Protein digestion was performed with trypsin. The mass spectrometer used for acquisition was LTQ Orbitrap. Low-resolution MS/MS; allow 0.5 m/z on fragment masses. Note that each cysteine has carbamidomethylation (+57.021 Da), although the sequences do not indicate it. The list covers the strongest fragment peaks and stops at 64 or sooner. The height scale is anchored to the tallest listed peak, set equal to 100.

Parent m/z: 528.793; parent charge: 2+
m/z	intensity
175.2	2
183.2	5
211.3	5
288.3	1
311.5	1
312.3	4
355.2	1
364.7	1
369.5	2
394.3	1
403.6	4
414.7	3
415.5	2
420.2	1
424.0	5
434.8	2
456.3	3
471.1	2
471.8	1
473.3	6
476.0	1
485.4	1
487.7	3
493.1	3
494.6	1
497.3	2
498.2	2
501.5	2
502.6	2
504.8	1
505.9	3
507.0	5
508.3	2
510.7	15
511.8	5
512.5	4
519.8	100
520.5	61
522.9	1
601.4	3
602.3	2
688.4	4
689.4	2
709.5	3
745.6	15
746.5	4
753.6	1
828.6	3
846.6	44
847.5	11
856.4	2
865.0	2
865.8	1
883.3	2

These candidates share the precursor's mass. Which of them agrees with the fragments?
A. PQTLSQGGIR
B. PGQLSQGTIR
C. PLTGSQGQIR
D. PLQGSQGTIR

C, PLTGSQGQIR. The counts of b and y ions that match are 2 for A, 2 for B, 12 for C and 5 for D.

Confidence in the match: 0.99
Identified fragments: 175.2: y1 | 183.2: a2 | 211.3: b2 | 312.3: b3 | 369.5: b4 | 424.0: y8²⁺ | 473.3: y4 | 519.8: p-H2O²⁺ | 601.4: y5 | 602.3: y5 13C | 688.4: y6 | 689.4: y6 13C | 745.6: y7 | 746.5: y7 13C | 828.6: y8-H2O | 846.6: y8 | 847.5: y8 13C